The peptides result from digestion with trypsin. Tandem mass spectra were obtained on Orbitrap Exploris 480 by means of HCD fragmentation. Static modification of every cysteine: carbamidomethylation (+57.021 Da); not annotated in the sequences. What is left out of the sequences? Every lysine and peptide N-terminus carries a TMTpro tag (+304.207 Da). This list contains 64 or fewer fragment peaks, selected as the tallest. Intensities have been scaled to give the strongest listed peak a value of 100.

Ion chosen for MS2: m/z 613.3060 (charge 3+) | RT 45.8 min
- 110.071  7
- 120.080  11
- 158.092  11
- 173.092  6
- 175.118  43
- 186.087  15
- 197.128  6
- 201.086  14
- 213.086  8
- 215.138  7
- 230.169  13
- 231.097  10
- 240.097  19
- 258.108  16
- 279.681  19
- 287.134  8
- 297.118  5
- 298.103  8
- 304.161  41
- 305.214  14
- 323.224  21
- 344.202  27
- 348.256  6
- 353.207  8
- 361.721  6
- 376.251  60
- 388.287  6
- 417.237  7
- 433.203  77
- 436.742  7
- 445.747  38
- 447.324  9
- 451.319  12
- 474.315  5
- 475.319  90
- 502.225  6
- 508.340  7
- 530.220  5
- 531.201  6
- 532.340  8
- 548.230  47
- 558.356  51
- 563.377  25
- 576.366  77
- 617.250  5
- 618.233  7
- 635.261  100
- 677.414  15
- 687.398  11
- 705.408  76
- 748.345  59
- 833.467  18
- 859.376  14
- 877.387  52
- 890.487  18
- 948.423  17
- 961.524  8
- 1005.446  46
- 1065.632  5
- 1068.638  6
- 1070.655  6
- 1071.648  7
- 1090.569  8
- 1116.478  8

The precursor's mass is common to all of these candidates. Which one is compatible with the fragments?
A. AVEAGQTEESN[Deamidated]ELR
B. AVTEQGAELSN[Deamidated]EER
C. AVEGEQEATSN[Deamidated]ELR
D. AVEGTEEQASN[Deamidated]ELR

Option B, AVTEQGAELSN[Deamidated]EER. b and y ions matched to peaks: 7 for A, 17 for B, 3 for C and 3 for D.

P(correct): 99%
Fragment assignments:
158.09,y1-NH3
173.09,int AE-CO
175.12,y1
186.09,int QG
201.09,int AE
213.09,int TE-H2O
231.10,int TE
240.10,int EQ-H2O
258.11,int EQ
287.13,y2-NH3
304.16,y2
305.21,intact tag
348.26,a1
376.25,b1
433.20,y3
447.32,a2
475.32,b2
530.22,y4-H2O
531.20,y4-NH3
548.23,y4
558.36,b3-H2O
576.37,b3
617.25,y5-H2O
618.23,y5-NH3
635.26,y5
677.41,a4
687.40,b4-H2O
705.41,b4
748.35,y6
833.47,b5
859.38,y7-H2O
877.39,y7
890.49,b6
948.42,y8
961.52,b7
1005.45,y9
1090.57,b8
1116.48,y10-NH3